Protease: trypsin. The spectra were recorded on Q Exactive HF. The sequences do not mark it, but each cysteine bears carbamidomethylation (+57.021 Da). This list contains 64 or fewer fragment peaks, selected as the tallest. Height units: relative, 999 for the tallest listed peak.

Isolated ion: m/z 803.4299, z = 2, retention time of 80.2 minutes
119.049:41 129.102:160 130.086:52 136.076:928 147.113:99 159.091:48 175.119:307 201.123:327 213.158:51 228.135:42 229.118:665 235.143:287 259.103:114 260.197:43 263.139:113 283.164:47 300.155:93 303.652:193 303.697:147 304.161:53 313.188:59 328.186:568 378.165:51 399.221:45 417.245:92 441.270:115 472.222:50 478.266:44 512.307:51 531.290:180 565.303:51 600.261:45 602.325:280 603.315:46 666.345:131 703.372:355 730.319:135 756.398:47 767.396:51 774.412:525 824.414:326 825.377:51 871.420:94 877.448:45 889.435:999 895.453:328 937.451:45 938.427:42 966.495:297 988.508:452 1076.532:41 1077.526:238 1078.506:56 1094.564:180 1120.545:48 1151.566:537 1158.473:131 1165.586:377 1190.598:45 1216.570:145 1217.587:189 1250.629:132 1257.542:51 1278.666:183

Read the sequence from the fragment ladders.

From precursor m/z 803.4299 and charge 2+, the neutral mass comes to 1604.845 Da.

y series read C-terminus first; origin at water plus a proton (19.018):
y1 147.113: +128.095 = K
y2 260.197: +113.084 = L/I
y4 478.266: +218.069 = a gap that may be A + M(+15.99), or M + S (this step gives no order)
y5 565.303: +87.037 = S
y6 666.345: +101.042 = T
y7 767.396: +101.051 = T
y8 824.414: +57.018 = G
y9 895.453: +71.039 = A
y10 966.495: +71.042 = A
y12 1165.586: +199.091 = a gap that may be A + Q (this step gives no order)
y13 1278.666: +113.080 = L/I
Final y -> MH+: 327.19 = an unread stretch

Take a proton (1.007) as the start and read the b series from the N-terminus:
b2 229.118: +228.111 = a gap that may be D + L/I, or E + V, or M + P (this step gives no order)
b3 328.186: +99.068 = V
b4 441.270: +113.084 = L/I
b5 512.307: +71.037 = A

Between the cleavages of b 512.307 and y 966.495, by the precursor mass: 128.06 = Q

From these steps alone: [gap 228.111]VLAQAAGTTS[gap 218.069]LK. Read L as L or I.

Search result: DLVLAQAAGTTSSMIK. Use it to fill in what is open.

The gap of 228.111 is DL, calculated 228.111.
The gap of 218.069 is SM, calculated 218.073.
The whole peptide comes to 1604.844 Da, against 1604.845 measured.

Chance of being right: 0.99
Peaks accounted for:
ion	m/z
b2	229.118
b3	328.186
y12	1165.586
y9	895.453
a2	201.123
y8	824.414
y10	966.495
y11-NH3	1077.526
y13	1278.666
y1-H2O	129.102
y6	666.345
b4	441.270
y1	147.113
LAQ internal	313.188
y1-NH3	130.086
b5	512.307
y7	767.396
y5	565.303
y9-H2O	877.448
y4	478.266
y2	260.197
y11-H2O	1076.532